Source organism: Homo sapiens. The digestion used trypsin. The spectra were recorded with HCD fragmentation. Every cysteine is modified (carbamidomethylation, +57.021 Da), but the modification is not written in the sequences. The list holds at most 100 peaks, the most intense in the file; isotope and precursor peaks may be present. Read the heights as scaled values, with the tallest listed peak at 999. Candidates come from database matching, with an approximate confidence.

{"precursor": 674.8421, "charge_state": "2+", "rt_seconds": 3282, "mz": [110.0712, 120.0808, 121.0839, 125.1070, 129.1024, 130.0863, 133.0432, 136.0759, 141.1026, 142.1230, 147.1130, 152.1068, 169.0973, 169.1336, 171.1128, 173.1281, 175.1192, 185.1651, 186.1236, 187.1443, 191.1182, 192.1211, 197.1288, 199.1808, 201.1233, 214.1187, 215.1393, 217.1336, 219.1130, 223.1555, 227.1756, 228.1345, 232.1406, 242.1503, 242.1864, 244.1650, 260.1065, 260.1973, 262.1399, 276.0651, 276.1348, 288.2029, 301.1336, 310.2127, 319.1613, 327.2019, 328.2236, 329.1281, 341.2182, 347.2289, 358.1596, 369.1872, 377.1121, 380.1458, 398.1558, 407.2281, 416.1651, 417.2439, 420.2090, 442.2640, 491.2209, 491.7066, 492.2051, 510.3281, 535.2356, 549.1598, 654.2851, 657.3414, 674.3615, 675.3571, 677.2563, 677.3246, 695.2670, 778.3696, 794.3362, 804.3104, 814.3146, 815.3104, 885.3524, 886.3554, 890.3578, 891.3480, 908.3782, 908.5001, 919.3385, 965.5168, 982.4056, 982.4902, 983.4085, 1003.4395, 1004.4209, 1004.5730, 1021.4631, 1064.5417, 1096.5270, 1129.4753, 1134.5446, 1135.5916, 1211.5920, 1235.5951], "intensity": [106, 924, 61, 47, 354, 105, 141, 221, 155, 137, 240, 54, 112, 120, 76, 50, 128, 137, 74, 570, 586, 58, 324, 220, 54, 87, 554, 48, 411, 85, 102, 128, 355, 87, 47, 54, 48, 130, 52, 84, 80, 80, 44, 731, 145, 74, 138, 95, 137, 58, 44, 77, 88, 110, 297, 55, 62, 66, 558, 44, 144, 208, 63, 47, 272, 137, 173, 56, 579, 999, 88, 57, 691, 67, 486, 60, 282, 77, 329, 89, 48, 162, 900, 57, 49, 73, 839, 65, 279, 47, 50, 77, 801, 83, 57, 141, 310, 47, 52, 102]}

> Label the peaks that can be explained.
147.1130 -> y1, 262.1399 -> y2, 319.1613 -> y3, 420.2090 -> y4, 535.2356 -> y5, 695.2670 -> y6, 794.3362 -> y7, 908.3782 -> y8, 1021.4631 -> y9, 1134.5446 -> y10, 1235.5951 -> y11, 215.1393 -> b2, 328.2236 -> b3, 129.1024 -> y1-H2O, 130.0863 -> y1-NH3, 677.2563 -> y6-H2O, 891.3480 -> y8-NH3, 197.1288 -> b2-H2O, 310.2127 -> b3-H2O, 187.1443 -> a2, 186.1236 -> internal NV-CO, 199.1808 -> internal IL-CO, 214.1187 -> internal NV, 227.1756 -> internal IL, 228.1345 -> internal LN, 260.1065 -> internal VC, 276.0651 -> internal CN[Deamidated], 327.2019 -> internal LNV, 341.2182 -> internal ILN, 377.1121 -> internal CN[Deamidated]T, 442.2640 -> internal TILN, 133.0432 -> imm(C(cam))

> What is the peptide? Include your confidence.
LTILNVCN[Deamidated]TGDK
Match probability: 99%

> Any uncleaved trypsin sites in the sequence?
No site was missed.

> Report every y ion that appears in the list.
y1, y2, y3, y4, y5, y6, y7, y8, y9, y10 and y11.

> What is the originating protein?
Serine/threonine-protein kinase WNK2 (WNK2, Q9Y3S1), residues 1189 to 1200.